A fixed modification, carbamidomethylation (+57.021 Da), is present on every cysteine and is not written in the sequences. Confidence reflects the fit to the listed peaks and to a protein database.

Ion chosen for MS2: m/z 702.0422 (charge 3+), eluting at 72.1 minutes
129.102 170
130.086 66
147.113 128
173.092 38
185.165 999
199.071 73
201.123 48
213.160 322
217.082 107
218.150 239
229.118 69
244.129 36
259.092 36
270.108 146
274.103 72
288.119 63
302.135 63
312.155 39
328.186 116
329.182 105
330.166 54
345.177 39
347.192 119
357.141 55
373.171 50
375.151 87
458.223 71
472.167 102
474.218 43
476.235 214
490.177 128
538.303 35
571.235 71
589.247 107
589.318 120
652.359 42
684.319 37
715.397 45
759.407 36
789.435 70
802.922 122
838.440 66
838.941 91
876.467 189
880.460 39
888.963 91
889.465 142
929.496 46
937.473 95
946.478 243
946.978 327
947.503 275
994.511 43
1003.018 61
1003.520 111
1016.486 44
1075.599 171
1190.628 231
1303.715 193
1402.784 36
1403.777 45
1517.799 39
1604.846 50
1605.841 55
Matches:
1. VLDTASDVLDKASSLIEEAK, 99%
Modified residues: none; Molecular formula: C90H154N22O35; Error: +4.8 ppm; Intensity explained: 90%; Cleavages seen: 18 of 19; From protein: Talin-1 (TLN1, Q9Y490); Precursor neutral mass: 2103.105 Da
Fragment matches: 147.113 is y1+, 218.150 is y2+, 347.192 is y3+, 476.235 is y4+, 589.318 is y5+, 789.435 is y7+, 876.467 is y8+, 947.503 is y9+, 1075.599 is y10+, 538.303 is y10++, 1190.628 is y11+, 1303.715 is y12+, 652.359 is y12++, 1402.784 is y13+, 1517.799 is y14+, 759.407 is y14++, 1604.846 is y15+, 802.922 is y15++, 838.440 is y16++, 888.963 is y17++, 946.478 is y18++, 1003.018 is y19++, 213.160 is b2+, 328.186 is b3+, 129.102 is y1-H2O+, 130.086 is y1-NH3+, 201.123 is y2-NH3+, 329.182 is y3-H2O+, 330.166 is y3-NH3+, 458.223 is y4-H2O+, 929.496 is y9-H2O+, 937.473 is y18-H2O++, 994.511 is y19-NH3++, 684.319 is b7-H2O+, 185.165 is a2+, 173.092 is internal-TA, 199.071 is internal-DT-H2O, 217.082 is internal-DT, 229.118 is internal-LD, 244.129 is internal-DK, 259.092 is internal-EE, 270.108 is internal-DTA-H2O, 274.103 is internal-ASD, 288.119 is internal-DTA, 302.135 is internal-SDV, 373.171 is internal-ASDV, 375.151 is internal-DTAS, 838.941 is y16++ M+1, 889.465 is y17++ M+1, 946.978 is y18++ M+1, 1003.520 is y19++ M+1, 1403.777 is y13+ M+1, 1605.841 is y15+ M+1

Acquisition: The sample comes from Homo sapiens. The sample: clinical group: histologically normal; time: adult; material: natural killer cells; extract: basic reversed-phase peptide fractionation; method: basic reversed-phase fractionation, LTQ Orbitrap Elite; fraction: 22. Fragmented using HCD.